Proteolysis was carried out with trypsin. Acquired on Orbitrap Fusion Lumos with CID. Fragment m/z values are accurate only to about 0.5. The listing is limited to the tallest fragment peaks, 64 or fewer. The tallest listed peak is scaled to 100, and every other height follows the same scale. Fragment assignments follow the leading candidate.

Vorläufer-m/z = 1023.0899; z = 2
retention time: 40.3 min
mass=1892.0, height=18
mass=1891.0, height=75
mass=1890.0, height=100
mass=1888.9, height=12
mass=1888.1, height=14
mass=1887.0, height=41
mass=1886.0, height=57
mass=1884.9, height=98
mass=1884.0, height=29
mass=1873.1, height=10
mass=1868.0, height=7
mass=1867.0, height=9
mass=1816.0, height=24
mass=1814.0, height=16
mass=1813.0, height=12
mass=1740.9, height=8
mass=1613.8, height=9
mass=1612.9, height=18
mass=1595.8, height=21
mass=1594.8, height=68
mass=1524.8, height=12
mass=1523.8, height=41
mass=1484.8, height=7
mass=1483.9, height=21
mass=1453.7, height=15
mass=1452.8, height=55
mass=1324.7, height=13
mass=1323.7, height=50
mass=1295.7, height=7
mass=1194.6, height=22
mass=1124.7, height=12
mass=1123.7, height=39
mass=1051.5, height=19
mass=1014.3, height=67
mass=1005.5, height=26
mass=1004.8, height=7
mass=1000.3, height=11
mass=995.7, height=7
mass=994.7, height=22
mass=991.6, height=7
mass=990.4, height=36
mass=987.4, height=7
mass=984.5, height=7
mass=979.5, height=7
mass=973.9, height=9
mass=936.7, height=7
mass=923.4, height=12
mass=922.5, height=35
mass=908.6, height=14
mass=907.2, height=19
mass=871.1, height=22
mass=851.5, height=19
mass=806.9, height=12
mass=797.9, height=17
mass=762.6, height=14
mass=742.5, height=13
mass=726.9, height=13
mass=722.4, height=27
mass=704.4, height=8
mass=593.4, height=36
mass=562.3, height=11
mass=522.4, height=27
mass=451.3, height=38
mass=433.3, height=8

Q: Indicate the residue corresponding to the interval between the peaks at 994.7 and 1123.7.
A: Spacing 129.0 -> glutamate (E), residue mass 129.0.

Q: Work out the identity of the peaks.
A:
ion	m/z
y1	451.3
y2	522.4
y3	593.4
y4	722.4
y5	851.5
y6	922.5
y7	1051.5
y8	1483.9
y8²⁺	742.5
y9	1612.9
y9²⁺	806.9
b2	562.3
b3	994.7
b4	1123.7
b5	1194.6
b6	1323.7
b7	1452.8
b7²⁺	726.9
b8	1523.8
b8²⁺	762.6
b9	1594.8
y4-H2O	704.4
a6	1295.7
b9²⁺ or y9-H2O²⁺	797.9
precursor-H2O²⁺	1014.3
y6+i	923.4
b3+i	995.7
b4+i	1124.7
b6+i	1324.7
b7+i	1453.7
y8+i	1484.8
b8+i	1524.8
y9+i	1613.8

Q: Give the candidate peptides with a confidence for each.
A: (tmtpro)-QEK(tmtpro)EAEEAAK(tmtpro)
Confidence: firm

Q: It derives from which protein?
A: Macoilin (MACO1, Q8N5G2), residues 211 to 220.

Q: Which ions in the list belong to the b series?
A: b2, b3, b4, b5, b6, b7, b8 and b9.

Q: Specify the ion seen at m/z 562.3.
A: m/z 562.3 = b2; the first 2 residues (QE), charge 1+.